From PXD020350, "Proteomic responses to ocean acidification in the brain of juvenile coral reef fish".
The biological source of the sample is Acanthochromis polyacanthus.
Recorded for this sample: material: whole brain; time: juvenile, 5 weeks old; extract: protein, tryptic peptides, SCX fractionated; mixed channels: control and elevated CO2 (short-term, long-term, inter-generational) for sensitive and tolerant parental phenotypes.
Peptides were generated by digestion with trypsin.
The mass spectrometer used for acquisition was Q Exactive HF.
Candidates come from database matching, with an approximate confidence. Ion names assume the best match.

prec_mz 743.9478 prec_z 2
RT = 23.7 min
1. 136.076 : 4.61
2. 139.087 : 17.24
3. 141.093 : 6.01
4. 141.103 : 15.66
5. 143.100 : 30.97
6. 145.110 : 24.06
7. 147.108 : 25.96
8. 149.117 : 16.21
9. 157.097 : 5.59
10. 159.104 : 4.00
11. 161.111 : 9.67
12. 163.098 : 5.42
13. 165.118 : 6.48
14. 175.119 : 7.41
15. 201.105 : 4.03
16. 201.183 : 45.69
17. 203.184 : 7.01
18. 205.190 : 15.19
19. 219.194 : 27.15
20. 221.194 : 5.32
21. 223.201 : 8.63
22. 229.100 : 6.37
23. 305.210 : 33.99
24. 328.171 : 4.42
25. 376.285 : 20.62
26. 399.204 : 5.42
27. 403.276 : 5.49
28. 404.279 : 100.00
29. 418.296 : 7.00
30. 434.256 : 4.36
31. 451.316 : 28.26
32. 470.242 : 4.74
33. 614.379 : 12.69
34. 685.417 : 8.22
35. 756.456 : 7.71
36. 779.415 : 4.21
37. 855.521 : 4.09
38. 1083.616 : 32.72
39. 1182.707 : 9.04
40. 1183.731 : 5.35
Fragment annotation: 451.316 (y1) | 614.379 (y2) | 685.417 (y3) | 756.456 (y4) | 855.521 (y5) | 1083.616 (y7) | 404.279 (b1) | 376.285 (a1) | 328.171 (int(PMV)) | 399.204 (int(PMVA)) | 470.242 (int(PMVAA)) | 136.076 (imm. Y) | 305.210 (intact tag)
Possible sequences: {"(+304.21)-VPMVAAYK(+304.21)": 0.99}
Calculated mass: 1485.8839 Da; Matched intensity: 45%; Bond coverage: 6 of 7; Precursor neutral mass: 1485.881 Da; Order not shown by the fragments: P2-M3